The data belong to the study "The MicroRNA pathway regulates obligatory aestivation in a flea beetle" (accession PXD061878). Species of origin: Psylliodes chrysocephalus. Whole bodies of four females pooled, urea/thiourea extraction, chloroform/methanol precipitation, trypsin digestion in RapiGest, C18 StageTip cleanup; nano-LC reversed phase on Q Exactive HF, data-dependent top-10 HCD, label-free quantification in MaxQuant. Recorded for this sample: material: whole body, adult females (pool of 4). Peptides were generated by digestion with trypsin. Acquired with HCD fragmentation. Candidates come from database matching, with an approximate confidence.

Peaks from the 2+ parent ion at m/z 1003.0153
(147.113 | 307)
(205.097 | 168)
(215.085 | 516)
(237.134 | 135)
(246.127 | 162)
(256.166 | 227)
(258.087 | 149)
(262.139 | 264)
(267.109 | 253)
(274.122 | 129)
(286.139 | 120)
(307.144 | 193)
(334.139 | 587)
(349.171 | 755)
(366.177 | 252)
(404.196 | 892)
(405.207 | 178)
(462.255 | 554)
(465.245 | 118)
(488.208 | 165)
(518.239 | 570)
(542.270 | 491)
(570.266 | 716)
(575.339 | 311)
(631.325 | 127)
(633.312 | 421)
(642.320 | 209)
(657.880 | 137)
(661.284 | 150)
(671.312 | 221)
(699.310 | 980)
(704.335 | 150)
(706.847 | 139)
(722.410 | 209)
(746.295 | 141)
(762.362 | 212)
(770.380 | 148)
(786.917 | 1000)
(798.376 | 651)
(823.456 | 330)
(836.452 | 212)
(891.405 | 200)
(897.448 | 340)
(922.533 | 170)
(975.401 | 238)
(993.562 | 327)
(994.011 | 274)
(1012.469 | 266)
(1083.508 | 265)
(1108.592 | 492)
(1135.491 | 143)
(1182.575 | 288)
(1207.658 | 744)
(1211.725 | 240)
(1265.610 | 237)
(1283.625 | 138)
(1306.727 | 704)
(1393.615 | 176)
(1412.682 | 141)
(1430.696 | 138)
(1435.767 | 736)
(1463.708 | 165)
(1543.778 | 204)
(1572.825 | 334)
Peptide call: FGEVHEVVDAVTFLLSDK
Conf.: 0.99
Modifications: none; Formula: C92H141N21O29; Calculated monoisotopic mass: 2004.0204 Da; Bond coverage: 16 of 17; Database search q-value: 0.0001; Protein's organism: Psylliodes chrysocephalus; Observed mass: 2004.016 Da
Peak labels: y(14) 2+ (786.917), b(6) (699.310), y(3) (349.171), y(11) (1207.658), y(13) (1435.767), b(5) (570.266), y(12) (1306.727), b(7) (798.376), b(3) (334.139), y(4) (462.255), y(10) (1108.592), a(5) (542.270), b(12)-H2O 2+ (633.312), b(8) (897.448), y(14) (1572.825), y(7) (823.456), y(9) (993.562), y(5) (575.339), y(1) (147.113), b(11) (1182.575), precursor-H2O 2+ (994.011), b(9) (1012.469), b(10) (1083.508), y(2) (262.139), int(HE) (267.109), int(EVH) (366.177), b(12)-H2O (1265.610), a(6) (671.312), y(15) 2+ (836.452), b(12) 2+ (642.320), y(6) (722.410), b(14) (1543.778), y(8) (922.533), b(2) (205.097), a(7) (770.380), b(13)-H2O (1412.682), b(13)-H2O 2+ (706.847), b(13) (1430.696), b(12) (1283.625), int(VH) (237.134), int(GEV) (286.139), int(VHEV) (465.245)